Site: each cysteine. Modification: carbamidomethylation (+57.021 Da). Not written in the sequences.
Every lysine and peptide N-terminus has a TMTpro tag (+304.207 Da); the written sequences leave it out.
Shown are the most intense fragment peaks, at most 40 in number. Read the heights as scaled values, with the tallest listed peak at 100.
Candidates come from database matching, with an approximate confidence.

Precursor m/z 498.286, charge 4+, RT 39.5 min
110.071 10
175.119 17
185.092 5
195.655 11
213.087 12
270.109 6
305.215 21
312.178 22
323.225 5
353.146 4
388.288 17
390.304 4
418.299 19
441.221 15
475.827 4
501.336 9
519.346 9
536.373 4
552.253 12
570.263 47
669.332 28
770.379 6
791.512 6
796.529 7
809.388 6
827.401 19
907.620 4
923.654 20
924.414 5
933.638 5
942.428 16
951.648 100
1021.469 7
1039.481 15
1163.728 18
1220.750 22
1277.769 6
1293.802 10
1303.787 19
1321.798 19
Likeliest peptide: ITKPDGTVEEHR
Reliability: confident
PTMs: only the fixed ones; Formula: C74[13C]14H146N20[15N]4O27; Theoretical neutral mass: 1989.1140 Da; From protein: HCLS1-associated protein X-1 (Hax1, Q7TSE9); Location: 215-226; Observed mass: 1989.115 Da
Interpreted peaks:
110.071 10 imm H
175.119 17 y1
185.092 5 int PD-CO
195.655 11 n/a
213.087 12 int PD
270.109 6 int PDG
305.215 21 cleaved tag
312.178 22 y2
323.225 5 n/a
353.146 4 n/a
388.288 17 n/a
390.304 4 a1
418.299 19 b1
441.221 15 y3
475.827 4 n/a
501.336 9 b2-H2O
519.346 9 b2
536.373 4 n/a
552.253 12 y4-H2O
570.263 47 y4
669.332 28 y5
770.379 6 y6
791.512 6 n/a
796.529 7 n/a
809.388 6 y7-H2O
827.401 19 y7
907.620 4 n/a
923.654 20 a3
924.414 5 y8-H2O
933.638 5 b3-H2O
942.428 16 y8
951.648 100 b3
1021.469 7 y9-H2O
1039.481 15 y9
1163.728 18 b5
1220.750 22 b6
1277.769 6 n/a
1293.802 10 a7
1303.787 19 b7-H2O
1321.798 19 b7

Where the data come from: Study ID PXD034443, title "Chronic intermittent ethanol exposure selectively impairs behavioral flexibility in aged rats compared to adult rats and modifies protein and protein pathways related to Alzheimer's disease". The sample analysed here came from Rattus norvegicus. The digesting enzyme was trypsin. Mass spectrometer used: Q Exactive HF.